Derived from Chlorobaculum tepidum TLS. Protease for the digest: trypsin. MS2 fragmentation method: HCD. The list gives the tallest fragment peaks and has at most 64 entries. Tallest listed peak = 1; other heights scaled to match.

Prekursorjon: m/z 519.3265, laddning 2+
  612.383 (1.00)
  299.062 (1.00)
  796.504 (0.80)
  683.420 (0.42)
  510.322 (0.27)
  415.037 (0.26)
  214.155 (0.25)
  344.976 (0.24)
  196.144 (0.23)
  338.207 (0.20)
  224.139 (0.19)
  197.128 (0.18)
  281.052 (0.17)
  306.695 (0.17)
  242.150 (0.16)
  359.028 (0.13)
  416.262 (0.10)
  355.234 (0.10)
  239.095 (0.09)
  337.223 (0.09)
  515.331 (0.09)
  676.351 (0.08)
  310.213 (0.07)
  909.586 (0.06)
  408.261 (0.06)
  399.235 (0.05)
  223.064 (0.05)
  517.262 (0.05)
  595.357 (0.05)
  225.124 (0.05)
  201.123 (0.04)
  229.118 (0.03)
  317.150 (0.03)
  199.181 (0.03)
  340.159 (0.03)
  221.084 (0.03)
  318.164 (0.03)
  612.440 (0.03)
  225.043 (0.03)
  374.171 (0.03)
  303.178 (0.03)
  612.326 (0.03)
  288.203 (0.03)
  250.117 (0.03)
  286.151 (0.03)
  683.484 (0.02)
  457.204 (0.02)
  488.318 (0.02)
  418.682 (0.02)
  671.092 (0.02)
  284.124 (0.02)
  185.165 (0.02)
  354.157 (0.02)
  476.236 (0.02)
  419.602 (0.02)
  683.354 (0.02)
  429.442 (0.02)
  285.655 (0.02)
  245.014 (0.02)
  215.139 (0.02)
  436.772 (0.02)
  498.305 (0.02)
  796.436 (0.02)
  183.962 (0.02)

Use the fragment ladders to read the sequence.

The precursor sits at m/z 519.3265 with charge 2+, so the neutral mass is 1036.638 Da.

The y series is read from the C-terminus and starts from water plus a proton (19.018):
y2 303.178: +284.160 = maybe Q + R; order not shown
y3 416.262: +113.084 = L/I
y4 515.331: +99.069 = V
y5 612.383: +97.052 = P
y6 683.420: +71.037 = A
y7 796.504: +113.084 = L/I
y8 909.586: +113.082 = L/I
Intact peptide (MH+) less the final y ion: 128.06 = Q

The b series goes from the N-terminus, and its starting value is a proton (1.007):
b2 242.150: +241.143 = maybe L/I + Q; order not shown
b3 355.234: +113.084 = L/I

Putting the steps together: QLLAPVL[gap 284.160]. This is not a full sequence. I and L are not distinguished.

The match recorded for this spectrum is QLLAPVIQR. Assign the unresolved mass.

QR accounts for the 284.160 gap (calc. 284.160).
Whole peptide: calculated 1036.639 Da, measured 1036.638.

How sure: 99%
Assigned peaks: 197.128 (internal PV), 214.155 (a2), 224.139 (b2-H2O), 225.124 (b2-NH3), 242.150 (b2), 286.151 (y2-NH3), 303.178 (y2), 306.695 (y5(2+)), 310.213 (internal PVI), 337.223 (b3-H2O), 338.207 (b3-NH3), 355.234 (b3), 399.235 (y3-NH3), 408.261 (b4-H2O), 416.262 (y3), 498.305 (y4-NH3), 510.322 (prec-H2O(2+)), 515.331 (y4), 595.357 (y5-NH3), 612.383 (y5), 683.420 (y6), 796.504 (y7), 909.586 (y8)